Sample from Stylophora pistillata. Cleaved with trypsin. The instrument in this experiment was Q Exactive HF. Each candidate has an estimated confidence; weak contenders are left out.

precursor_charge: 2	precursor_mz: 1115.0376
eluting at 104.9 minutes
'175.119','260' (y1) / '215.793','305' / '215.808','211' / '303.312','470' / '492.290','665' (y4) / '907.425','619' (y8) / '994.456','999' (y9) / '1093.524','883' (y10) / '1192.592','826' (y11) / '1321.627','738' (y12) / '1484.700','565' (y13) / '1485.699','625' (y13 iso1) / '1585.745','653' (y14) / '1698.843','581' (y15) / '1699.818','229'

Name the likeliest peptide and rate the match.
AATSEALTYEVVSGNEDGLFR
Assignment confidence: 99%